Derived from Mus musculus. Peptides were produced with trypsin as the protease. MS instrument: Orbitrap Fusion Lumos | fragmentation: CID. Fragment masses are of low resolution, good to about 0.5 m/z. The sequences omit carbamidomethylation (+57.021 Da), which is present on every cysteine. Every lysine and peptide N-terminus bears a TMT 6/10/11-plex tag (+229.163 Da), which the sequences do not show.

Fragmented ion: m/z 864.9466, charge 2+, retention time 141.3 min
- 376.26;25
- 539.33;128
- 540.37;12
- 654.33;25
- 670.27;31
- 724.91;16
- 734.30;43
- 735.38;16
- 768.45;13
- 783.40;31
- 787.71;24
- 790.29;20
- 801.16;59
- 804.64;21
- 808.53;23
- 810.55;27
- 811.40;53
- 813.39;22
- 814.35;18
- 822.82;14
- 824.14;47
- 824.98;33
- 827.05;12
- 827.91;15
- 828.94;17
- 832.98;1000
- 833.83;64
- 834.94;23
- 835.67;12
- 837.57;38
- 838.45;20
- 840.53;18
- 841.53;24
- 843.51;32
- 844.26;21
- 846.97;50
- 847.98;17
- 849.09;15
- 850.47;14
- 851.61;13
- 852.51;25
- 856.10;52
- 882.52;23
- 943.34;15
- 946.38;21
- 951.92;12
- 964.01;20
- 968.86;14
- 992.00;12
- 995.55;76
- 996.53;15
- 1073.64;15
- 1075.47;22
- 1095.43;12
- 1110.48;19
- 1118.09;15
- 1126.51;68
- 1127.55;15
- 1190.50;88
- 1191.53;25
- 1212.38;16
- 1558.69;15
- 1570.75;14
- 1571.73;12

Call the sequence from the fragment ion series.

Since the precursor at m/z 864.9466 has charge 2+, its neutral mass is 1727.879 Da.

The y-ion series, read from the C-terminus, with a start of 19.018 (water plus a proton):
y1 376.26: +357.24 = K(+229.16)
y2 539.33: +163.07 = Y
y3 654.33: +115.00 = D
y4 783.40: +129.07 = E
y5 882.52: +99.12 = V
y6 995.55: +113.03 = L/I
Remainder from the last y ion to MH+: 733.34 = a mass that would fit F + K(+229.16), or K(+229.16) + M(+15.99), after taking off the terminal +229.16

b ions in order from the N-terminus, measured from a proton (1.007):
b ion 734.30: +733.29 = a mass that would fit F + K(+229.16), or K(+229.16) + M(+15.99), after taking off the terminal +229.16
b ion 946.38: +212.08 = a mass that would fit D + P, or L/I + V
b ion 1075.47: +129.09 = E
b ion 1190.50: +115.03 = D
The gap from the last b ion to the whole peptide (MH+, less water) is 520.38, which corresponds to a mass that would fit K(+229.16) + Y

The steps fix [gap 733.29]LVEDYK, where a mass stands for residues that they leave open. Leu and Ile weigh the same, so both are written L.

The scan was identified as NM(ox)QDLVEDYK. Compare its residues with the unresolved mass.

733.29 = (tmt)-NM(ox)QD (calculated 733.327)
Whole peptide: calculated 1727.881 Da, measured 1727.879.

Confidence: 99%
Labelled peaks: y1 at 376.26, y2 at 539.33, y2 M+1 at 540.37, y3 at 654.33, b4 at 734.30, b4 M+1 at 735.38, y4 at 783.40, p-H2O++ at 856.10, y5 at 882.52, b6 at 946.38, y6 at 995.55, y6 M+1 at 996.53, b7 at 1075.47, b8 at 1190.50, b8 M+1 at 1191.53